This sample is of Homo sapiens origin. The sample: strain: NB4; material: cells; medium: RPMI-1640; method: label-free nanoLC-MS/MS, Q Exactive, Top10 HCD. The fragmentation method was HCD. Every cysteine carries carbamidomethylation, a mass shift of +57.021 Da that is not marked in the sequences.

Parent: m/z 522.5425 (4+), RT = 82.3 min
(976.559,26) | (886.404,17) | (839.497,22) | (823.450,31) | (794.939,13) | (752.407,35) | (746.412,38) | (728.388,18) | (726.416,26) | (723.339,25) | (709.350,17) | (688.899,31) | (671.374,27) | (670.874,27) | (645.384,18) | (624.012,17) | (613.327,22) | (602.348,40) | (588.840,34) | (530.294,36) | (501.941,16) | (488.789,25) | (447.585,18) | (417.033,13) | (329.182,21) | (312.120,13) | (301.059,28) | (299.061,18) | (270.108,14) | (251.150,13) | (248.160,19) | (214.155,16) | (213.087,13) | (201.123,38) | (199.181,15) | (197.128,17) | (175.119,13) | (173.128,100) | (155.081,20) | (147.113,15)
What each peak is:
147.113 → y1
248.160 → y2
613.327 → y5
726.416 → y6
839.497 → y7
976.559 → y8
588.840 → y10++
645.384 → y11++
688.899 → y12++
746.412 → y13++
794.939 → y14++
530.294 → y14+++
823.450 → y15++
201.123 → b2
329.182 → b3
173.128 → a2
155.081 → int. GP
213.087 → int. PD
251.150 → int. HL
270.108 → int. GPD
Potential peptides:
* SLQLGPDSLTVHLIHEVTK - secure
Modified residues: none; Molecular formula: C93H155N25O29; Bonds covered: 14 of 18; Protein match: Neutral alpha-glucosidase AB (GANAB, Q14697); Protein's organism: Homo sapiens; Residues whose order the peaks leave open: S1-L2, T10-V11, H15-V17